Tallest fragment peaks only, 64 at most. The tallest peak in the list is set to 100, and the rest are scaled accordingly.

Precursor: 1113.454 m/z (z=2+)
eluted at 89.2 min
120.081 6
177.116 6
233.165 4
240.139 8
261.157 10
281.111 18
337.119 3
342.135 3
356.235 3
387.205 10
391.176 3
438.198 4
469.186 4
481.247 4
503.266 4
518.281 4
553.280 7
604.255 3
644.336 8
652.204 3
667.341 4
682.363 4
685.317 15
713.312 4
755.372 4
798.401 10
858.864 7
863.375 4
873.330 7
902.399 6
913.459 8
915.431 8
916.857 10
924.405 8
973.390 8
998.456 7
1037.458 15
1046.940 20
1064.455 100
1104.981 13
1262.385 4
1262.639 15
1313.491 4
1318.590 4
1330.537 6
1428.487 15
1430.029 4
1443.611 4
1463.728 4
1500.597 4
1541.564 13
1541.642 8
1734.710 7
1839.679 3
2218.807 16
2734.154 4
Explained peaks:
  120.08 imm F
  233.17 LF-CO internal
  240.14 b2-H2O+
  261.16 LF internal
  281.11 y2+
  644.34 b5+
  685.32 y6+
  755.37 b6-H2O+
  798.40 y7+
  873.33 b14++
  902.40 b7+
  916.86 b15++
  924.41 b16-H3PO4++
  973.39 b16++
  1046.94 b17++
  1064.46 parent-H3PO4++
  1313.49 b10+
  1330.54 b11-H3PO4+
  1428.49 b11+
  1443.61 b12-H3PO4+
  1500.60 b13-H3PO4+
  1541.56 b12+
  1734.71 b15-H3PO4+
  1839.68 y15+
Candidates, best first:
* KEEEKEES[Phospho]EDDLGFSLFD [0.99]
Monoisotopic mass: 2224.8937 Da; Matched intensity: 61%; Backbone bonds with an ion: 10 of 17

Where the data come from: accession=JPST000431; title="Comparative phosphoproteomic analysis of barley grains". Recorded for this sample: organism: Hordeum vulgare; material: seed embryo; extract: phosphopeptide enrichment (HAMMOC). The enzyme used for digestion was trypsin. These spectra were measured on TripleTOF 5600.